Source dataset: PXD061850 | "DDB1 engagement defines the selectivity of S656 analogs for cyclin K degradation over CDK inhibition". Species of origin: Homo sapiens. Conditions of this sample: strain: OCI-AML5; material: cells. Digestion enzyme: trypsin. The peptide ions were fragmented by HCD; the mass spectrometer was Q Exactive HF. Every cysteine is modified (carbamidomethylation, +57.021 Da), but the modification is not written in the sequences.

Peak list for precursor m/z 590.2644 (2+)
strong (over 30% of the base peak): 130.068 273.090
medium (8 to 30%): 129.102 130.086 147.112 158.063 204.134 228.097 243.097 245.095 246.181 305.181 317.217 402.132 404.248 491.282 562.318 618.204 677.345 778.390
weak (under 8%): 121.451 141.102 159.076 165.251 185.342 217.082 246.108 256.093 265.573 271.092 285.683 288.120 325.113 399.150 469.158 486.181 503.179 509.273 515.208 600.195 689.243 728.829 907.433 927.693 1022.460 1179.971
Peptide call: [Delta:H(2)C(2)]-MDETDASSAVK
Match confidence: fairly high
PTMs: an acetaldehyde adduct on the N-terminus; Calculated monoisotopic mass: 1178.5125 Da; Mass error: +1.5 ppm; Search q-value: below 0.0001; From protein: TAR DNA-binding protein 43 (TARDBP, Q13148); Taxon: Homo sapiens; Precursor neutral mass: 1178.514 Da; Order not fixed by the main ion series: none
Matched peaks:
ion	m/z
a1	130.068
b2	273.090
y1	147.112
a2	245.095
y1-NH3	130.086
y1-H2O	129.102
y4	404.248
b5	618.204
b1	158.063
y5	491.282
y8	778.390
y7	677.345
y6	562.318
b3	402.132
y2	246.181
y3	317.217
ASS-H2O internal	228.097
y9	907.433
y10	1022.460
TD internal	217.082
ASS internal	246.108
b4	503.179
b6	689.243
b5-H2O	600.195
AS internal	159.076
TDA internal	288.120